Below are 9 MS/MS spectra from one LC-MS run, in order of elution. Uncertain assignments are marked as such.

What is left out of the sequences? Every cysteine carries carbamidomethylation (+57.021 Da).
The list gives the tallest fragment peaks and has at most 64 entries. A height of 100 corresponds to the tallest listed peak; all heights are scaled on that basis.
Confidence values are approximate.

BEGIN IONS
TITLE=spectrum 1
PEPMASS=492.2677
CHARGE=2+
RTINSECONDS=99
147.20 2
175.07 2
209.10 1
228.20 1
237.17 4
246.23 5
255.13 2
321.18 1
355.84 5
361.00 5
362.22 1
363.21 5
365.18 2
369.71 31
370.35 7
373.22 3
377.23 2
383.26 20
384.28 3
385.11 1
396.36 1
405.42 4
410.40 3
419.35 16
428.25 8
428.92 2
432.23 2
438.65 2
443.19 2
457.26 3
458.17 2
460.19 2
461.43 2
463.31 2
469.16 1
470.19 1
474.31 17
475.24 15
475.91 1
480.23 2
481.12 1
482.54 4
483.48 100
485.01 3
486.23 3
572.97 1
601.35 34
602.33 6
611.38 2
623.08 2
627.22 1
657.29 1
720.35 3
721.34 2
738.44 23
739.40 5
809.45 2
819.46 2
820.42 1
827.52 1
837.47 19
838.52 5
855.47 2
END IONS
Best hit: RSEIDHVK
Probability correct: 99%
Alternatives: -
Molecular formula: C41H70N14O14
Share of listed intensity explained: 68%
Stretches of unproven order: R1-E3
Annotation: {"246.23": "y2", "383.26": "y3", "373.22": "b3", "486.23": "b4", "601.35": "b5", "738.44": "b6", "369.71": "b6++", "837.47": "b7", "419.35": "b7++", "480.23": "y4-H2O", "720.35": "b6-H2O", "819.46": "b7-H2O", "483.48": "parent-H2O++", "384.28": "y3 isotope", "602.33": "b5 isotope", "739.40": "b6 isotope", "838.52": "b7 isotope"}

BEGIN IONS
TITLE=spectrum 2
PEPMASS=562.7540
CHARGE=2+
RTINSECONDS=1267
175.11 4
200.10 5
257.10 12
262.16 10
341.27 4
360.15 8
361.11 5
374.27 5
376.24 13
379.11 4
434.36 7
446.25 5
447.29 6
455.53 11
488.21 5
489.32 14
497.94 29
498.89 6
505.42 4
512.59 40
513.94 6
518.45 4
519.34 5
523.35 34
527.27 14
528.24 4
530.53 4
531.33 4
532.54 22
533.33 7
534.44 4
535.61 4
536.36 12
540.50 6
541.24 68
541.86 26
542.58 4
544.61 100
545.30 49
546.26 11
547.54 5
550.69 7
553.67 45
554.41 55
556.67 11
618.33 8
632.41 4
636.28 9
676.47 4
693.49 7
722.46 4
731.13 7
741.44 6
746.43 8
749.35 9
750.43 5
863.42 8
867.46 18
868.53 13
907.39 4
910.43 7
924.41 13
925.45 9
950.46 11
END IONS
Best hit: (+43.01)-STM(+15.99)QELNSR
Probability correct: 70%
Alternatives: -
Annotation: {"175.11": "y1", "262.16": "y2", "376.24": "y3", "489.32": "y4", "746.43": "y6", "447.29": "y7++", "497.94": "y8++", "379.11": "b3", "636.28": "b5", "749.35": "b6", "863.42": "b7", "950.46": "b8", "553.67": "parent-H2O++", "750.43": "b6 isotope"}

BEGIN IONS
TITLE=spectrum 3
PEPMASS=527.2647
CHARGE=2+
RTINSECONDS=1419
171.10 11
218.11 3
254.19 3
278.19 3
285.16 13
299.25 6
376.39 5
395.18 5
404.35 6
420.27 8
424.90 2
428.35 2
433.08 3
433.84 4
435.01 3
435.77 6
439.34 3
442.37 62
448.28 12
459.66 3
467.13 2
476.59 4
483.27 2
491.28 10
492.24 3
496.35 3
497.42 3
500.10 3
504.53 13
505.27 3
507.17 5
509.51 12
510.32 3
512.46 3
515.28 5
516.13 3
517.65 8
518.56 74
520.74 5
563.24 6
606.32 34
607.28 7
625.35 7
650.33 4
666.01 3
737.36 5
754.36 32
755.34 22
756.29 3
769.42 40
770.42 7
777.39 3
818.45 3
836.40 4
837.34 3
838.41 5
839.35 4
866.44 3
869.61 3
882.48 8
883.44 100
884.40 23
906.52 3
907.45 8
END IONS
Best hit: GINYN(+0.98)SSVAK
Probability correct: 99%
Alternatives: -
Molecular formula: C45H72N12O17
Share of listed intensity explained: 68%
Organism: Homo sapiens
Stretches of unproven order: G1-I2
Annotation: {"218.11": "y2", "404.35": "y4", "491.28": "y5", "606.32": "y6", "769.42": "y7", "883.44": "y8", "442.37": "y8++", "171.10": "b2", "285.16": "b3", "448.28": "b4", "563.24": "b5", "650.33": "b6", "737.36": "b7", "836.40": "b8", "907.45": "b9", "299.25": "y3-H2O", "866.44": "y8-NH3", "818.45": "b8-H2O", "420.27": "a4", "518.56": "parent-H2O++", "492.24": "y5 isotope", "607.28": "y6 isotope", "770.42": "y7 isotope", "884.40": "y8 isotope"}

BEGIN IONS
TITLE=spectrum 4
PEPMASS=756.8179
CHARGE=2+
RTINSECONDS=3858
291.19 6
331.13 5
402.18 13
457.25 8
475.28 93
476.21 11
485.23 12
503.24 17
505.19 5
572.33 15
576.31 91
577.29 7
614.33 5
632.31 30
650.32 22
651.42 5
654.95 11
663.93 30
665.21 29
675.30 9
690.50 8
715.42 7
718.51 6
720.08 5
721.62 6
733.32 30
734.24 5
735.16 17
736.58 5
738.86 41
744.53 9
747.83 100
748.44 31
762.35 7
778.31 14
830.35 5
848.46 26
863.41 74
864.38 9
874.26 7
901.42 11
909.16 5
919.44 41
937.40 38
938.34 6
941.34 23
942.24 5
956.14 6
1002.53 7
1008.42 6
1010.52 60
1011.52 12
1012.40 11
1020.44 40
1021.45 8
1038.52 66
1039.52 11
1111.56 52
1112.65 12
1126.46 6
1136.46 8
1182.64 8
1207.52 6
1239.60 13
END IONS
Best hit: LSDAGQYLCQAGDD
Probability correct: 99%
Alternatives: -
Molecular formula: C61H93N17O26S
Share of listed intensity explained: 19%
Organism: Homo sapiens
Stretches of unproven order: L1-A4, G5-Q6, G12-D14
Annotation: {"505.19": "y5", "665.21": "y6", "778.31": "y7", "941.34": "y8", "1126.46": "y10", "572.33": "b6", "848.46": "b8", "1008.42": "b9", "1136.46": "b10", "1207.52": "b11", "830.35": "b8-H2O", "747.83": "parent-H2O++", "942.24": "y8 isotope"}

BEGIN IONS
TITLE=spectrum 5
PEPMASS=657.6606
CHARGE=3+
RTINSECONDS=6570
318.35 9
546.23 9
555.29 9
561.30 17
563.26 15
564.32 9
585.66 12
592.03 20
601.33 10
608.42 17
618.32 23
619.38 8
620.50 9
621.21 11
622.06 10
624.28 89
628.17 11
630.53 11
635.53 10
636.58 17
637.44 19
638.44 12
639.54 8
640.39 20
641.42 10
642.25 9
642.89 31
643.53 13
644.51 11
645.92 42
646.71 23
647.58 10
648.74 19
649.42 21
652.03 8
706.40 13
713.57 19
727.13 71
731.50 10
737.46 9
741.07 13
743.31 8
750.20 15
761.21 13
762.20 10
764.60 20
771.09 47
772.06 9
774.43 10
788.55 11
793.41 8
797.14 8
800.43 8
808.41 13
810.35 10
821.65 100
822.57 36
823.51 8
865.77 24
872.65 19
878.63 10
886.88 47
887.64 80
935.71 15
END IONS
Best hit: TPMTN(+0.98)SSIQFLDNAFRK
Probability correct: 70%
Alternatives: TPMTNSSIQ(+0.98)FLDNAFRK 5%
Annotation under the best match: {"635.53": "y5", "750.20": "y6", "713.57": "y12++", "771.09": "y13++", "821.65": "y14++", "886.88": "y15++", "935.71": "y16++", "624.28": "y16+++", "546.23": "b5"}

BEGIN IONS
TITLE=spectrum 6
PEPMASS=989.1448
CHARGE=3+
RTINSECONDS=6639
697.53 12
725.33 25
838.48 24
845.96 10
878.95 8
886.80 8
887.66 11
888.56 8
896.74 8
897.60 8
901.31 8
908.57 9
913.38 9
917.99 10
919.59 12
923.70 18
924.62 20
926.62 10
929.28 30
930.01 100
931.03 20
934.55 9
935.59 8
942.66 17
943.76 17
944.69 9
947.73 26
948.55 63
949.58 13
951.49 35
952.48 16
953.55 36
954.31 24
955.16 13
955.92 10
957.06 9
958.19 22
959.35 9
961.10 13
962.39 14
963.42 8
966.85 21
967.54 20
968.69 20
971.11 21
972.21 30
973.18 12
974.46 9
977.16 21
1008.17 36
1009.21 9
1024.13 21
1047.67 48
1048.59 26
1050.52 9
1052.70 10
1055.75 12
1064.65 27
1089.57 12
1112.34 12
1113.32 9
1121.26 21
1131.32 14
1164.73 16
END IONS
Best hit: LYDAEISQIHQSVTDTNVILSM(+15.99)DNSR
Probability correct: 85%
Alternatives: -
Molecular formula: C124H201N35O47S
Share of listed intensity explained: 19%
Organism: Homo sapiens
Stretches of unproven order: L1-I6, S7-N17, S21-R26
Annotation: {"725.33": "y6", "838.48": "y7", "951.49": "y8", "1050.52": "y9", "1131.32": "y20++", "1008.17": "b18++", "1064.65": "b19++", "1121.26": "b20++", "1164.73": "y10 or b21++", "952.48": "y8 isotope"}

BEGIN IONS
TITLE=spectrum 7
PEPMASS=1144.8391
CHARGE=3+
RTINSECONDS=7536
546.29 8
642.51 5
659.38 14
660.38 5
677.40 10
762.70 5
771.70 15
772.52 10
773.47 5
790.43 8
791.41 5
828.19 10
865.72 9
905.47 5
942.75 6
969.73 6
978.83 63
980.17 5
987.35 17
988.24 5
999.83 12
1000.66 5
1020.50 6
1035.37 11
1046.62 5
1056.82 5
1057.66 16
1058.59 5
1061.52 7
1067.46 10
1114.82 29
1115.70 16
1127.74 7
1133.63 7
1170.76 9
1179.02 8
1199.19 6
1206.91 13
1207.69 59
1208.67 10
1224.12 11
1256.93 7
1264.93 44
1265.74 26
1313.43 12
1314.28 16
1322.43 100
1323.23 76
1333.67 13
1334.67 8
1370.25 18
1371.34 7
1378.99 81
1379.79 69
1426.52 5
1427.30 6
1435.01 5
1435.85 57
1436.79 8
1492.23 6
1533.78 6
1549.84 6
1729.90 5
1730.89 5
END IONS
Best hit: SFTDLLLDDGQDN(+0.98)NTQIEEDTDHNYYISR
Probability correct: 35%
Alternatives: SFTDLLLDDGQDNN(+0.98)TQIEEDTDHNYYISR 20%; SFTDLLLDDGQDNNTQIEEDTDHN(+0.98)YYISR 15%; SFTDLLLDDGQDNNTQ(+0.98)IEEDTDHNYYISR 10%
Annotation under the best match: {"1067.46": "y8", "642.51": "y10++", "771.70": "y12++", "828.19": "y13++", "942.75": "y15++", "999.83": "y16++", "1056.82": "y17++", "1114.82": "y18++", "1206.91": "y20++", "1264.93": "y21++", "1322.43": "y22++", "1378.99": "y23++", "1435.01": "y24++", "677.40": "b6", "790.43": "b7", "905.47": "b8", "1020.50": "b9", "546.29": "b5-H2O", "659.38": "b6-H2O", "660.38": "b6-H2O isotope", "791.41": "b7 isotope"}

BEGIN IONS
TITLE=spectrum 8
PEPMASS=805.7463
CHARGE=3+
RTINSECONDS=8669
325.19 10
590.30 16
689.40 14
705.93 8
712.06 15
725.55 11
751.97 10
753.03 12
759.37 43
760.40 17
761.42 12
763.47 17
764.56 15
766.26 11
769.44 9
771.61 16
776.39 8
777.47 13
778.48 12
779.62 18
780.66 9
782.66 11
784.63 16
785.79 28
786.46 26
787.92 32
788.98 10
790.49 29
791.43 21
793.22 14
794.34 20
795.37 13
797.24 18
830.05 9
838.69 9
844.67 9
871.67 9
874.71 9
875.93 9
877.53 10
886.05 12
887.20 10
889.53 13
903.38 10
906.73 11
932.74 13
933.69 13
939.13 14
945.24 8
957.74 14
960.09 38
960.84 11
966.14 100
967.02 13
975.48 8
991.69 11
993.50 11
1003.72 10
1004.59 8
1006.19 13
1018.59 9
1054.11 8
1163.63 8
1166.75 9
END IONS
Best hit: GFLALYQTVAVN(+0.98)YSQPISEASR
Probability correct: 70%
Alternatives: GFLALYQTVAVNYSQ(+0.98)PISEASR 15%
Organism: Homo sapiens
Annotation under the best match: {"759.37": "y7", "712.06": "y13++", "875.93": "y16++", "957.74": "y17++", "993.50": "b9", "1163.63": "b11", "776.39": "b7-NH3", "975.48": "b9-H2O", "877.53": "b16++ or b8-NH3", "760.40": "y7 isotope"}

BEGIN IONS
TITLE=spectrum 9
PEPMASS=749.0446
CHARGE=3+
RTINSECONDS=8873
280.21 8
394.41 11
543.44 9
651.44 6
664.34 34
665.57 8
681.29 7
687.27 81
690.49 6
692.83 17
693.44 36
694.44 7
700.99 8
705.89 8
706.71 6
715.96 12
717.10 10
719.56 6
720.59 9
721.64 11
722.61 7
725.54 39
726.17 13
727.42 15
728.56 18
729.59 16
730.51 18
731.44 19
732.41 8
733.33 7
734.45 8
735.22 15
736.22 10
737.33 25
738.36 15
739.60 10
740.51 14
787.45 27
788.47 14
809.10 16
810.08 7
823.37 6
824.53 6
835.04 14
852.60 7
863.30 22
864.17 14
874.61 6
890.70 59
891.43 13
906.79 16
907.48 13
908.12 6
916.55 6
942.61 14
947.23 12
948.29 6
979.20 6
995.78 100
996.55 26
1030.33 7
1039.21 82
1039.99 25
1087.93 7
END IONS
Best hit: APSPLYSVEFSEEPFGVIVR plus a sodium ion in place of a proton (+21.982 Da), site not determined
Probability correct: 90%
Alternatives: -
Organism: Homo sapiens
Annotation: {"543.44": "y5", "690.49": "y6", "787.45": "y7", "394.41": "y7++", "916.55": "y8", "715.96": "y12++", "809.10": "y14++", "890.70": "y15++", "947.23": "y16++", "995.78": "y17++", "1039.21": "y18++", "788.47": "y7 isotope"}

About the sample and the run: Organism(s): Homo sapiens. Sample conditions: method: Orbitrap Fusion Lumos, trypsin digest, CID. Proteins were cut into peptides with trypsin. Fragmentation technique: CID. Fragment tolerance: 0.5 m/z.